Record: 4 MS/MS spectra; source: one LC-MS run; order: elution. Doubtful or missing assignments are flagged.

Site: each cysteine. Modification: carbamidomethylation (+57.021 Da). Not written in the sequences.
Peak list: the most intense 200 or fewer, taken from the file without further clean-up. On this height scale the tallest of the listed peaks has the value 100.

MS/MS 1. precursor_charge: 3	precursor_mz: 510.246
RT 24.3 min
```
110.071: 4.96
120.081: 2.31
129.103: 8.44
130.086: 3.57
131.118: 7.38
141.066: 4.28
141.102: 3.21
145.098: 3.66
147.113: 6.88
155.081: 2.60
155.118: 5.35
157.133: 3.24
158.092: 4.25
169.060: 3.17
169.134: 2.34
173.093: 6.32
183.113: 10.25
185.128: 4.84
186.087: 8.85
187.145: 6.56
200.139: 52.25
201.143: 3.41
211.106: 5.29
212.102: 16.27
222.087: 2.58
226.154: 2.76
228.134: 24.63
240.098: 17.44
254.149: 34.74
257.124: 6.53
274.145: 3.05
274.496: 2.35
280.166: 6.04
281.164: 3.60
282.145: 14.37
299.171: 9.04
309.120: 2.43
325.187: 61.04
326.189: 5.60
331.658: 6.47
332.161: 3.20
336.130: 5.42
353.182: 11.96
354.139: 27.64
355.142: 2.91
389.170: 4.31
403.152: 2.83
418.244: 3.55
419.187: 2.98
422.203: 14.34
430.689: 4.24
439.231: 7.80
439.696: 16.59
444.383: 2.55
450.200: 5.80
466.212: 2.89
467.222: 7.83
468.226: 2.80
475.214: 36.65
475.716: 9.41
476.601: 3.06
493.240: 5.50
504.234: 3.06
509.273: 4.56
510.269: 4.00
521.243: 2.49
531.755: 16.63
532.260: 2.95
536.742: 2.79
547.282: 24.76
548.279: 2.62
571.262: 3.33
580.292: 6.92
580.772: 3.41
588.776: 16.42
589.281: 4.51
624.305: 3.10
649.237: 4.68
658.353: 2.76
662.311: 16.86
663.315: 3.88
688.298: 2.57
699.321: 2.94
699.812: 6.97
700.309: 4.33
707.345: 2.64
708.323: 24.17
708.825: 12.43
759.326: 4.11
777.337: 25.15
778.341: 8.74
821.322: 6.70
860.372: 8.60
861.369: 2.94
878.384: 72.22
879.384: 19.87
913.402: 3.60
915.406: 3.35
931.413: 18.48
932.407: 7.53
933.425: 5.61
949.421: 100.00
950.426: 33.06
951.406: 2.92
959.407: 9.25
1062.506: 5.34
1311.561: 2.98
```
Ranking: unassigned
Neutral mass: 1527.716 Da

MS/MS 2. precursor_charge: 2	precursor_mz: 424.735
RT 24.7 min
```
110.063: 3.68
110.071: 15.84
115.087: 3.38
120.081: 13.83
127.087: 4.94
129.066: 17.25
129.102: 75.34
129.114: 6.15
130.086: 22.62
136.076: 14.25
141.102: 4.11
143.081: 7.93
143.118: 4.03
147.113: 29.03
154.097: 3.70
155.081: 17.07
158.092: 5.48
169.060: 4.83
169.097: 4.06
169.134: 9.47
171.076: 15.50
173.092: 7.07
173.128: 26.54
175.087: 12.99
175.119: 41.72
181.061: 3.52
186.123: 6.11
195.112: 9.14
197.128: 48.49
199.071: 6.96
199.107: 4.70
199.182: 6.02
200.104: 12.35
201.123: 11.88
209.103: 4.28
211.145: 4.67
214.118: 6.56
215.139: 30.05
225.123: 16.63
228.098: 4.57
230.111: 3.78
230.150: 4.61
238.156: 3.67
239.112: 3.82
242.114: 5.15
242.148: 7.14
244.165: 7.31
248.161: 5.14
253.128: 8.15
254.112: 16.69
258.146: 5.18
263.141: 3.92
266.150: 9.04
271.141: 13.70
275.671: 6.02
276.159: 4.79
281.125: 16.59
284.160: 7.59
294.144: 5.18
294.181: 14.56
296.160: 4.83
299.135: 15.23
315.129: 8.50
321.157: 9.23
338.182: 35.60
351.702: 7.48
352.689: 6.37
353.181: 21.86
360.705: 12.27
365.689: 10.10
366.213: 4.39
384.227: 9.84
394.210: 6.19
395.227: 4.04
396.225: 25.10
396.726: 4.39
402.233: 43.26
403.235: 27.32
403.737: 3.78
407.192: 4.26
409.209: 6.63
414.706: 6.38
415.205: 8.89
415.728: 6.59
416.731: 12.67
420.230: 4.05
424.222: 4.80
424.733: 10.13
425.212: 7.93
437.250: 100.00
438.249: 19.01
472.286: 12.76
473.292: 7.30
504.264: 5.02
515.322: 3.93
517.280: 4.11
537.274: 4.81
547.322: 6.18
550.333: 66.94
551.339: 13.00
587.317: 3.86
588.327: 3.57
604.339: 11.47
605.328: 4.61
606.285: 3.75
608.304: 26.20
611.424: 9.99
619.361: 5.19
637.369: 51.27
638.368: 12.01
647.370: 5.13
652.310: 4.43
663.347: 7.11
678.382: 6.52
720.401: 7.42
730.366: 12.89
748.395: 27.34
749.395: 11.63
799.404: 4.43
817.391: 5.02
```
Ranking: {"GAT(-18.01)SIVYR": 0.85}
Theoretical neutral mass: 847.4552 Da
Neutral mass: 847.455 Da
Peaks accounted for: b2 (129.066); immonium R (129.114); immonium Y (136.076); y1-NH3 (158.092); y1 (175.119); internal AT(-18.01)S (242.114); internal T(-18.01)SI-H2O (266.150); a4 (271.141); y4(2+) (275.671); b4-H2O (281.125); internal T(-18.01)SI (284.160); b4 (299.135); y2-NH3 (321.157); y2 (338.182); y6-H2O(2+) (351.702); y6(2+) (360.705); b5-H2O (394.210); y7(2+) (396.225); y7(2+) iso1 (396.726); parent-H2O(2+) (415.728); parent(2+) (424.733); y3 (437.250); y3 iso1 (438.249); y4 (550.333); y4 iso1 (551.339); y5-H2O (619.361); y5 (637.369); y5 iso1 (638.368); y6 (720.401)

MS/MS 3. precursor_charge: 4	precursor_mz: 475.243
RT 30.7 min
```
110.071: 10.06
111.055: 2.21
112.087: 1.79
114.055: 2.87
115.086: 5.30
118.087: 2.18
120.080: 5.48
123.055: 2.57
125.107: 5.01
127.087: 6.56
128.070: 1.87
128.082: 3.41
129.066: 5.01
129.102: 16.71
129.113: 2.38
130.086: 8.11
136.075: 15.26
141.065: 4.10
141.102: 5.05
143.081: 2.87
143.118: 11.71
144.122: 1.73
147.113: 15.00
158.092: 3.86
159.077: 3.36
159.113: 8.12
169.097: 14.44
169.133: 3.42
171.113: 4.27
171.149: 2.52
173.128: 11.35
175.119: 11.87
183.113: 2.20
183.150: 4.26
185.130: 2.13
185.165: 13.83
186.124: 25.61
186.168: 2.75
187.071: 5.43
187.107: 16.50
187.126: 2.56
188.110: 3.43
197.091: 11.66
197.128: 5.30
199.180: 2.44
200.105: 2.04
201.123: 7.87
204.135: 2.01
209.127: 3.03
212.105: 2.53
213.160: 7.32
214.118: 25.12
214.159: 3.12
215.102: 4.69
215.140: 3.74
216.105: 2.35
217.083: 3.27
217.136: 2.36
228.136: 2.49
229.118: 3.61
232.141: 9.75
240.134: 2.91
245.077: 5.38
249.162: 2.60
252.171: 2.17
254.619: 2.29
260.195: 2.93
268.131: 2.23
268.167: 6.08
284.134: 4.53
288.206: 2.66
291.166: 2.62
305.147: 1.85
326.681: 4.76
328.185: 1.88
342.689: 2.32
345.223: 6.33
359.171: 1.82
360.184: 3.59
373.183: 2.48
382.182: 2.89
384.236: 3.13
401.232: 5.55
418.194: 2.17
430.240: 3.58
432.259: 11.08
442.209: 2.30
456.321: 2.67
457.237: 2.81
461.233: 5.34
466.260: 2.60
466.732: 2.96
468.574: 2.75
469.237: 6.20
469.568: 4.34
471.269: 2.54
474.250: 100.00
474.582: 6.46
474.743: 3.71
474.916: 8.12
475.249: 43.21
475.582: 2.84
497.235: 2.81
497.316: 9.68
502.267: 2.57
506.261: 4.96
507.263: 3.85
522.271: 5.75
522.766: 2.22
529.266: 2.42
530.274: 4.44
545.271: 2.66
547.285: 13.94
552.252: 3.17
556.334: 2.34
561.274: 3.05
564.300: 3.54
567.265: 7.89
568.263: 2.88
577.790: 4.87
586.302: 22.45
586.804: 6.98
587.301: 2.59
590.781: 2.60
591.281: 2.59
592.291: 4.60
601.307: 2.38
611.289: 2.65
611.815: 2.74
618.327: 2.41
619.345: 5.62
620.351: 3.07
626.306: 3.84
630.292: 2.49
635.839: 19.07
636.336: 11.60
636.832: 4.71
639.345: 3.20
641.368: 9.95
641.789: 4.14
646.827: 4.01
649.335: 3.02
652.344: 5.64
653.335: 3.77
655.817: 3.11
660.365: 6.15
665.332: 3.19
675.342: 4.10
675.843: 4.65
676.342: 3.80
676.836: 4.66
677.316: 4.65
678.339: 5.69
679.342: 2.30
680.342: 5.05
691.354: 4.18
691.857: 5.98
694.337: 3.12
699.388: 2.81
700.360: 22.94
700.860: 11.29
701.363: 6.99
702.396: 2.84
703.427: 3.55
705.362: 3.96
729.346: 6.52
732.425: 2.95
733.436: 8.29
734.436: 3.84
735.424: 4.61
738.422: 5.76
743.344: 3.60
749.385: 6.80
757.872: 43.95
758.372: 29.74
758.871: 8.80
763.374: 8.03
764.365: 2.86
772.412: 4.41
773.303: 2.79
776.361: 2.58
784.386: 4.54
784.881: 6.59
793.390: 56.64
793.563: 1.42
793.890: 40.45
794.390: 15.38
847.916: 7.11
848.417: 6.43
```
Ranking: {"VNVADEVQRS(+27.99)MGSPRPK": 0.85}
Theoretical neutral mass: 1896.9476 Da
From protein: Beta-adducin (ADD2, P35612)
Neutral mass: 1896.943 Da
Peaks accounted for: immonium R-NH3 (112.087); y1-H2O (129.102); immonium R (129.113); y1-NH3 (130.086); y1 (147.113); a2 (186.124); b2-NH3 (197.091); b2 (214.118); y4(2+) (249.162); internal VQR (384.236); y4 (497.316); b9(2+) (506.261); y9(2+) (522.271); y14(3+) (529.266); y10-NH3(2+) (577.790); y10(2+) (586.302); y10(2+) iso1 (586.804); y10(2+) iso2 (587.301); y11(2+) (635.839); y11(2+) iso1 (636.336); y11(2+) iso2 (636.832); y6 (641.368); y12-H2O(2+) (691.354); y12-H2O(2+) iso1 (691.857); y12(2+) (700.360); y12(2+) iso1 (700.860); y12(2+) iso2 (701.363); y13(2+) (757.872); y13(2+) iso1 (758.372); y13(2+) iso2 (758.871); y7 (772.412); y14-H2O(2+) (784.386); y14-NH3(2+) (784.881); y14(2+) (793.390); y14(2+) iso1 (793.890); y14(2+) iso2 (794.390)

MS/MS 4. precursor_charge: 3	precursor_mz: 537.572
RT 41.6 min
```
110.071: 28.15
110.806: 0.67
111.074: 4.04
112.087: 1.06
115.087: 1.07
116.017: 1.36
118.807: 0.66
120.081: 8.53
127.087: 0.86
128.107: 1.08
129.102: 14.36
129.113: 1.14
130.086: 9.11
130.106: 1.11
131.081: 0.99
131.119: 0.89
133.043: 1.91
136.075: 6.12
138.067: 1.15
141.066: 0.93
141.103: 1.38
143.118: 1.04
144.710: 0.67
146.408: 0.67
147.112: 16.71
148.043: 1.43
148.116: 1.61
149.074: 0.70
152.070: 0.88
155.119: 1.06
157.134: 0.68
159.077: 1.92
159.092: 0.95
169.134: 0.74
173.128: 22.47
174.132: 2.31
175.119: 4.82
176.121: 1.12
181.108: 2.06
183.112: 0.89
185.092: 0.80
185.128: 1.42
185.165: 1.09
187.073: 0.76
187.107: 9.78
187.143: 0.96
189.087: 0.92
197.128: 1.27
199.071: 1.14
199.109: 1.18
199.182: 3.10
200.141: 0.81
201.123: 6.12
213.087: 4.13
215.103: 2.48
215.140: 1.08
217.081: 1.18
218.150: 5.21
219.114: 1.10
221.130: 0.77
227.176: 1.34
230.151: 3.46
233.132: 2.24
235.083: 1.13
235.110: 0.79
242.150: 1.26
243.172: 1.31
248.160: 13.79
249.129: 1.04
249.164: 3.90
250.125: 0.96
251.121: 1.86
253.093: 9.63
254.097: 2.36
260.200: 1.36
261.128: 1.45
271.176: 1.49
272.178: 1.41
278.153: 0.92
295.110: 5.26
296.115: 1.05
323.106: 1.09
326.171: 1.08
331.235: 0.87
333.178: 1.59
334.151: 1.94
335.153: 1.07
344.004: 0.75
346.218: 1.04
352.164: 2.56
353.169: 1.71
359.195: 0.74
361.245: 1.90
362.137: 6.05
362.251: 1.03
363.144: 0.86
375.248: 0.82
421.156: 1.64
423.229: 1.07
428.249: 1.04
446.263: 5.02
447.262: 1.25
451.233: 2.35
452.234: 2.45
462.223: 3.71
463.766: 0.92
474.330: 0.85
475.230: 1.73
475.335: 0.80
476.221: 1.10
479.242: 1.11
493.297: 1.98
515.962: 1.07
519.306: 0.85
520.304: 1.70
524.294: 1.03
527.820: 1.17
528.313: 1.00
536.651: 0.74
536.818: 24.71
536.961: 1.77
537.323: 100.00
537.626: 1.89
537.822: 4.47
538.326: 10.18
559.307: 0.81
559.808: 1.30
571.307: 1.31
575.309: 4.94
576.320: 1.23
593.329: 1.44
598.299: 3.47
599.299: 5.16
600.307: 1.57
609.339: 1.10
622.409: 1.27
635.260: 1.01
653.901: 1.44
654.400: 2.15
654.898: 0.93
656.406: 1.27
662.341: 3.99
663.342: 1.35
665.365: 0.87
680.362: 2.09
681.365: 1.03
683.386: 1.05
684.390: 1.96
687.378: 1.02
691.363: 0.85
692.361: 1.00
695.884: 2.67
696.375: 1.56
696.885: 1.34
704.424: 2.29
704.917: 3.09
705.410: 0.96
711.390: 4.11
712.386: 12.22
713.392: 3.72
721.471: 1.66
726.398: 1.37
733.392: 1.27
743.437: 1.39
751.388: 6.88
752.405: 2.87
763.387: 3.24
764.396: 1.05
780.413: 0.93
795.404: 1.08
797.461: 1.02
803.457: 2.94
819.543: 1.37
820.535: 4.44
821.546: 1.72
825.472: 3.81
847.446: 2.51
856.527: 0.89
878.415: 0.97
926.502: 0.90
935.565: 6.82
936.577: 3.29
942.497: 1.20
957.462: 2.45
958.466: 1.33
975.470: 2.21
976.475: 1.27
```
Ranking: {"DVM(+15.99)ICPDTSLEDAK isolated at M+1": 0.99}
Theoretical neutral mass: 1608.7011 Da
From protein: Parkinson disease protein 7 homolog (Park7, Q99LX0)
Neutral mass: 1609.694 Da (M+1 peak)
Peaks accounted for: y1-H2O (129.102); y1-NH3 (130.086); y1-H2O iso1 (130.106); immonium C(cam) (133.043); y1 (147.112); y1 iso1 (148.116); a2 (187.107); y2-H2O (200.141); y2-NH3 (201.123); b2 (215.103); y2 (218.150); y3 (333.178); b3 (362.137); b3 iso1 (363.144); internal M(+15.99)IC (421.156); y4 (462.223); b4 (475.230); y5 (575.309); b5 (635.260); y6 (662.341); y6 iso1 (663.342); y7 (763.387); y7 iso1 (764.396); y8 (878.415); y9-H2O (957.462); y9-H2O iso1 (958.466); y9 (975.470); y9 iso1 (976.475)

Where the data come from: The study's record names Homo sapiens and Mus musculus. Sample details: strain: C57BL/6; material: cerebellum; genotype: Sacs knockout; extract: whole tissue lysate (8 M urea); method: Orbitrap Exploris 480. The enzyme used for digestion was trypsin. The fragmentation method was HCD.